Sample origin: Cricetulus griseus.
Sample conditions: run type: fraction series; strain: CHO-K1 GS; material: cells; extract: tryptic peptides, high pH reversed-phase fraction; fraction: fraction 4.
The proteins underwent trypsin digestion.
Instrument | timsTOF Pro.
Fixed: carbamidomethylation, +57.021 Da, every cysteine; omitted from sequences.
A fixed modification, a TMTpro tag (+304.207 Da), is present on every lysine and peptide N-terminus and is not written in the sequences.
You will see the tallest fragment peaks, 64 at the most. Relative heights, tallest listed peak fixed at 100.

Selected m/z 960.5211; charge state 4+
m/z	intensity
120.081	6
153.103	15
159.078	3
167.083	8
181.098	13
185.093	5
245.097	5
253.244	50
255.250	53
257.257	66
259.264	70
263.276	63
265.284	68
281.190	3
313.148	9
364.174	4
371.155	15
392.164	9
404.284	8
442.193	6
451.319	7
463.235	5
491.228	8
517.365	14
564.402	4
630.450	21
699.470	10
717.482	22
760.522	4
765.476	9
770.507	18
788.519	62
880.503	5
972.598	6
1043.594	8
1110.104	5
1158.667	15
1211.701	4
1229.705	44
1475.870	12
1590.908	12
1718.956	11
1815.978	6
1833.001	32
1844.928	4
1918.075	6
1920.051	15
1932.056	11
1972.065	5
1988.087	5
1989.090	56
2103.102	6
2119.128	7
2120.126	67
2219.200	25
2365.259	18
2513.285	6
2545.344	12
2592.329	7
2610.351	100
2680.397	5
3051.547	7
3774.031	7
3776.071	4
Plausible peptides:
  VIISAPSADAPM[Oxidation]FVMGVNQDKYDNSLK 0.98
Chemical formula: C152[13C]21H279N35[15N]6O51S2
Theoretical neutral mass: 3838.0467 Da
Error: +2.2 ppm
Cleavages seen: 21 of 26
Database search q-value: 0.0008
Observed mass: 3838.055 Da
Residues whose order the peaks leave open: P6-S7, A8-D9, M12-F13, K21-Y22, N24-S25
Assigned peaks:
120.081  imm. F
159.078  internal SA
167.083  internal PS-H2O
185.093  internal PS
245.097  internal PM[Oxidation]
371.155  internal PSAD
392.164  internal PM[Oxidation]F
404.284  b1
442.193  internal PSADA
451.319  y1
491.228  internal PM[Oxidation]FV
517.365  b2
564.402  y2
630.450  b3
699.470  b4-H2O
717.482  b4
760.522  a5
765.476  y4
770.507  b5-H2O
788.519  b5
880.503  y5
972.598  b7
1110.104  y14++
1158.667  b9
1211.701  b10-H2O
1229.705  b10
1475.870  y7
1590.908  y8
1718.956  y9
1815.978  y10-NH3
1833.001  y10
1932.056  y11
1972.065  y12-NH3
1989.090  y12
2103.102  b18-H2O
2120.126  y13
2219.200  y14
2513.285  y16
2592.329  y17-H2O
2610.351  y17
3051.547  y22